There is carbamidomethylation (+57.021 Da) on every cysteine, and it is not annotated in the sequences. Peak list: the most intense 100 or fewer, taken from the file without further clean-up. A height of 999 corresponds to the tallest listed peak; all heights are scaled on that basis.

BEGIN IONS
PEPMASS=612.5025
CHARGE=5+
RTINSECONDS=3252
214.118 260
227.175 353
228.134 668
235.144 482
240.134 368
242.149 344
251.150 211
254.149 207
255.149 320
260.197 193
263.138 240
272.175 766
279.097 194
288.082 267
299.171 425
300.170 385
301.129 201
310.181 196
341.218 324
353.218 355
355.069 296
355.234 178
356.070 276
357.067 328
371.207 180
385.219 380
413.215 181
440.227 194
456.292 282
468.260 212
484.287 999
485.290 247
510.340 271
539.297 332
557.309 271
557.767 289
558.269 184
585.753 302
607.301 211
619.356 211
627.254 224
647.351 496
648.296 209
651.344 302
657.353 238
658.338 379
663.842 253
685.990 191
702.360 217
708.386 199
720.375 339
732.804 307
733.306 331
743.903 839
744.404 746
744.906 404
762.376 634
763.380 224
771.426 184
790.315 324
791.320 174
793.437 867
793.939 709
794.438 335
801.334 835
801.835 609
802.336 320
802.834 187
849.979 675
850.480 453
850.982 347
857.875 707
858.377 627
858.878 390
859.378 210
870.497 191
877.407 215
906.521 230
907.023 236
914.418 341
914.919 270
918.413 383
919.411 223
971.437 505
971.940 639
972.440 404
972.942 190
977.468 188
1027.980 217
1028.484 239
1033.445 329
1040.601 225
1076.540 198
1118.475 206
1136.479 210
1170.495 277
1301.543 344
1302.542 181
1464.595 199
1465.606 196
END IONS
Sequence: WLASVYVNALNIIHYMHDKYCYER (almost certain, 99%)
Mods: only the fixed ones | Chemical formula: C141H204N36O37S2 | Monoisotopic mass: 3057.4630 Da | Bonds covered: 16 of 23 | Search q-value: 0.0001 | Protein: Formate acetyltransferase (pflB, C7G8N9) | Taxon: Roseburia intestinalis | Observed mass: 3057.476 Da
Peak annotations: y4+ = 627.254 | y5+ = 790.315 | y6+ = 918.413 | y7+ = 1033.445 | y8+ = 1170.495 | y8++ = 585.753 | y9+ = 1301.543 | y10+ = 1464.595 | y10++ = 732.804 | y11++ = 801.334 | y12++ = 857.875 | y13++ = 914.418 | y14++ = 971.437 | y15++ = 1027.980 | b2+ = 300.170 | b3+ = 371.207 | b5+ = 557.309 | b6+ = 720.375 | b4-H2O+ = 440.227 | b5-H2O+ = 539.297 | b6-H2O+ = 702.360 | a2+ = 272.175 | int. NAL = 299.171 | int. LNI = 341.218 | int. NALN = 413.215 | y10++ isotope = 733.306 | y5+ isotope = 791.320 | y11++ isotope = 801.835 | y11++ 2nd isotope = 802.336 | y11++ 3rd isotope = 802.834 | y12++ isotope = 858.377 | y12++ 2nd isotope = 858.878 | y12++ 3rd isotope = 859.378 | y13++ isotope = 914.919 | y6+ isotope = 919.411 | y14++ isotope = 971.940 | y14++ 2nd isotope = 972.440 | y14++ 3rd isotope = 972.942 | y15++ isotope = 1028.484 | y9+ isotope = 1302.542 | y10+ isotope = 1465.606

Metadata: The sample was taken from Roseburia intestinalis L1-82. Recorded for this sample: strain: L1-82; genome: PRJNA30005; medium: YCFA with 0.5% glucose; time: mid-exponential phase. Protease: trypsin. Measured on Q Exactive (HCD).